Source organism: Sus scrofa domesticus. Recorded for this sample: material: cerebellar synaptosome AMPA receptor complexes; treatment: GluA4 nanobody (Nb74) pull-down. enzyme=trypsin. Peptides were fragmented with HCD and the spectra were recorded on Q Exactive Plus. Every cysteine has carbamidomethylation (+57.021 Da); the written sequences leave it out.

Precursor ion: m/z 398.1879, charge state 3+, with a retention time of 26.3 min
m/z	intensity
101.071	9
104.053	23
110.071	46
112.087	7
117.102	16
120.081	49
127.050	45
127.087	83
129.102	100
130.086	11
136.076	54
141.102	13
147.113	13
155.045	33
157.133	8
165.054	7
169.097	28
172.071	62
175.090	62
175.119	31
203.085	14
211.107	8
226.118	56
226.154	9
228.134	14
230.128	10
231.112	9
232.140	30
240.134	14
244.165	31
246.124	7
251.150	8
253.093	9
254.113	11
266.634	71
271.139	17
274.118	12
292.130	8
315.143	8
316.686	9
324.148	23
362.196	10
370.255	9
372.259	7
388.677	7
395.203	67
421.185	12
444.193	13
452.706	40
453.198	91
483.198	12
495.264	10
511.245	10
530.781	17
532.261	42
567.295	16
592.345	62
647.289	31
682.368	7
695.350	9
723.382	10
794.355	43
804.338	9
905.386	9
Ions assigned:
ion	m/z
y1 +R	175.119
y2 +G	232.140
y3 +Y	395.203
y4 +H	532.261
y4 2+	266.634
y5 +D	647.289
y5 2+	324.148
y6 +F	794.355
y8 2+ +VQ	511.245
b2 +GN	172.071
b3 +V	271.139
y5-H2O 2+	315.143
y6-H2O 2+	388.677
y7-NH3	905.386
y7-H2O 2+	452.706
y7-NH3 2+	453.198
b2-NH3	155.045
b3-NH3	254.113
int(VQ)	228.134
int(DH)	253.093
immonium Q	101.071
immonium H	110.071
immonium R-NH3	112.087
immonium F	120.081
immonium Y	136.076
Call: GNVQFDHYGR (0.99)
Mods: none
Share of listed intensity explained: 50%
Bonds covered: 8 of 9
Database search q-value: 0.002
Measured neutral mass: 1191.542 Da
Stretches of unproven order: G1-N2